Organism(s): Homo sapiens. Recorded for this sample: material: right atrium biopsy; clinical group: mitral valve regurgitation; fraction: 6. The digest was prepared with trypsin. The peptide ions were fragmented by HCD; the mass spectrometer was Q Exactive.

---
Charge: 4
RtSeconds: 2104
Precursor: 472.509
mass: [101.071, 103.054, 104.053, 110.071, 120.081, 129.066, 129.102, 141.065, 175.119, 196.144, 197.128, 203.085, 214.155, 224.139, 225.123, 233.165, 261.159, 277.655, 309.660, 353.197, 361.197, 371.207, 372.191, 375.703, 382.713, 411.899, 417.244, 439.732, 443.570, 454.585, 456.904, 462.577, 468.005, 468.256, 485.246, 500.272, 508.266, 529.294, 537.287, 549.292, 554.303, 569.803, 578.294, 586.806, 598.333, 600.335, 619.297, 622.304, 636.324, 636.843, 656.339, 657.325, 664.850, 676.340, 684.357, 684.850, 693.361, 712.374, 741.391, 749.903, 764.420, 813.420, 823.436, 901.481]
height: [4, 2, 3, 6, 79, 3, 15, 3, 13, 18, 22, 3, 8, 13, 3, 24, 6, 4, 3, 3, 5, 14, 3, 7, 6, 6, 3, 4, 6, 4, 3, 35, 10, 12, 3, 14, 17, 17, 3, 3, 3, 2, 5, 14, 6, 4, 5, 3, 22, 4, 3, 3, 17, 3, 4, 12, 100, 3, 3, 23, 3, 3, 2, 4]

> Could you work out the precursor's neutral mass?
1886.007 Da, found by subtracting 1.00728 from the m/z and multiplying the difference by 4.

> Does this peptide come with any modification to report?
Modifications to report: none.

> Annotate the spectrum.
y1 (175.12); y2 (361.20); y3 (508.27); y4 (636.32); y5 (764.42); y5++ (382.71); y6 (901.48); y7++ (529.29); y7+++ (353.20); y8++ (586.81); y10++ (664.85); y10+++ (443.57); y11++ (693.36); y11+++ (462.58); y12++ (749.90); y12+++ (500.27); y13++ (823.44); y13+++ (549.29); y4-NH3 (619.30); y8-NH3++ (578.29); y10-NH3++ (656.34); y11-H2O++ (684.36); y11-NH3++ (684.85); y12-NH3++ (741.39); b2-H2O (224.14); b2-NH3 (225.12); b3-H2O (371.21); b3-NH3 (372.19); b6-H2O (598.33); b8-NH3 (813.42); a1 (101.07); a2 (214.16); parent-H2O++++ (468.01); parent-NH3++++ (468.26); int LF-CO (233.17); int LF (261.16); int DRHK (537.29); immonium H (110.07); immonium F (120.08)

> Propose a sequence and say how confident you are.
QLFLGGVDRHKQFWR [0.99]